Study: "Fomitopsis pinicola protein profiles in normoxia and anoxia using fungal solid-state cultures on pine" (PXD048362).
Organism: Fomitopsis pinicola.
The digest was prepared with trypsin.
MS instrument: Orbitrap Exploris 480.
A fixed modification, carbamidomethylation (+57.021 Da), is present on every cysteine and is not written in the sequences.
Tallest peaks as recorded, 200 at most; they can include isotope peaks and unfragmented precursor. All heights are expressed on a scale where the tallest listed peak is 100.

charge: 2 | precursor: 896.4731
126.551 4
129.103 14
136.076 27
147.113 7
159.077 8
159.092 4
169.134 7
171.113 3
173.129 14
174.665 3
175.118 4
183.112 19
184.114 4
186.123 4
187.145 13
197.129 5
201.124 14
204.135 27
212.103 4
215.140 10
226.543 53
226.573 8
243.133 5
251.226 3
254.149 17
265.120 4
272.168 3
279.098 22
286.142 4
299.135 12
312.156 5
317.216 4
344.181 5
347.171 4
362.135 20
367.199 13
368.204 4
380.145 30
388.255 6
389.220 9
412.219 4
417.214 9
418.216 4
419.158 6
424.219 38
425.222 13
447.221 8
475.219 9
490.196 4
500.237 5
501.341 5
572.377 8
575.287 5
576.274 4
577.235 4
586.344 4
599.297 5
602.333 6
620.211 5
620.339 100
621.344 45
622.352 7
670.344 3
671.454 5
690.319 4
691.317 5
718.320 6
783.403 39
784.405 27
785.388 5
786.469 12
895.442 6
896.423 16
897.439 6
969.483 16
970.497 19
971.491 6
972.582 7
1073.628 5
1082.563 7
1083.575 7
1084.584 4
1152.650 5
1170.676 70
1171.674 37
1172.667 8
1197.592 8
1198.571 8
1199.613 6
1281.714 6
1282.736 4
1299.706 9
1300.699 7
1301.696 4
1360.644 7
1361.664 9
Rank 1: YDTLEPTSVDVALAGLK (probable)
Mods: none; Precursor mass error: +0.8 ppm; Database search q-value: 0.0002; Protein match: NADH-ubiquinone oxidoreductase 78 kDa subunit, mitochondrial (FOMPIDRAFT_161048, S8F480); Observed mass: 1790.932 Da; Order not fixed by the main ion series: Y1-D2, S8-V9, G15-L16
Interpreted peaks:
147.11: y1
317.22: y3
388.26: y4
501.34: y5
572.38: y6
671.45: y7
786.47: y8
972.58: y10
1073.63: y11
1170.68: y12
1299.71: y13
279.10: b2
380.15: b3
129.10: y1-H2O
1152.65: y12-H2O
1281.71: y13-H2O
362.14: b3-H2O
475.22: b4-H2O
286.14: internal PTS
344.18: internal TLE
500.24: internal PTSVD
136.08: immonium Y
1171.67: y12 13C
1300.70: y13 13C
1301.70: y13 13C2
Another precursor seems to contribute: LSAGTYDLWYPVGYGK, charge 2, m/z 895.44; its peaks: b2 201.12, y2 204.14, y3 367.20, y4 424.22, y6 620.34, y7 783.40, y8 969.48, y9 1082.56, y10 1197.59